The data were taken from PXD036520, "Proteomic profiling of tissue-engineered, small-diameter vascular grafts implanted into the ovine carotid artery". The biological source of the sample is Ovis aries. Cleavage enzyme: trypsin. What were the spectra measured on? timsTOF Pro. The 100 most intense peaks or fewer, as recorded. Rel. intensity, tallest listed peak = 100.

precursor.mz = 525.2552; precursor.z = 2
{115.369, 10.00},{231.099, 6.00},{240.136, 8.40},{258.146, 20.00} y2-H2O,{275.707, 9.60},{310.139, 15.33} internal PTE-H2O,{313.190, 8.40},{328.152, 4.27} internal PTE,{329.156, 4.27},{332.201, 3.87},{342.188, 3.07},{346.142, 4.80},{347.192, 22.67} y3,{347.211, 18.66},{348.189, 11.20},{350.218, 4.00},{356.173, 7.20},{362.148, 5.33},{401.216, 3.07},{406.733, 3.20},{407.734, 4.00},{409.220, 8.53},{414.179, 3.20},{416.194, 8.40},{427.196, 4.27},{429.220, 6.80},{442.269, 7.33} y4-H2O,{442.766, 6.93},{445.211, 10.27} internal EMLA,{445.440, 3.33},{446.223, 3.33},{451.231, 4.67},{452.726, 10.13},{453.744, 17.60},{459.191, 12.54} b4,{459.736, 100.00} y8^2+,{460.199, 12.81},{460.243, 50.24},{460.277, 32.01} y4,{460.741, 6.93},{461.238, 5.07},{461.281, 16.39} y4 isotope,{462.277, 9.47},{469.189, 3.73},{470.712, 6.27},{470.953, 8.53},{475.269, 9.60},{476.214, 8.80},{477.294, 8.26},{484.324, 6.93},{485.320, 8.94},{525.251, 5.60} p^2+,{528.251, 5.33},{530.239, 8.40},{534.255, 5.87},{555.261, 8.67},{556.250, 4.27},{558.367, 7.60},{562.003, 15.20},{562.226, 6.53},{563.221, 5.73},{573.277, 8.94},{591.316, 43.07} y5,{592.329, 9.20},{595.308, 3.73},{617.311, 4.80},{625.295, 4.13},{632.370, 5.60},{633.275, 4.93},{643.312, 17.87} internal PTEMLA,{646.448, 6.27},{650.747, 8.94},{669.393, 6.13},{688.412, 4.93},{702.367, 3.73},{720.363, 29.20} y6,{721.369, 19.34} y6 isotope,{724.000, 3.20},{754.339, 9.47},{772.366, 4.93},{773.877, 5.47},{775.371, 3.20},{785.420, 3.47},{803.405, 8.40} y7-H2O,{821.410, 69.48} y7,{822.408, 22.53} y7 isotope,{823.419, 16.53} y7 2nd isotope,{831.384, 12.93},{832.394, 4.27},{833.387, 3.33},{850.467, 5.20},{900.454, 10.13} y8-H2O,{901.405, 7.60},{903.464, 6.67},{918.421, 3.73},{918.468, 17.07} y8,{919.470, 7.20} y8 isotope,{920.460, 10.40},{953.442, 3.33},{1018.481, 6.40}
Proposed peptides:
  MPTEMLAEK - almost certain
Mods: none; Elemental formula: C44H76N10O15S2; Explained intensity: 47%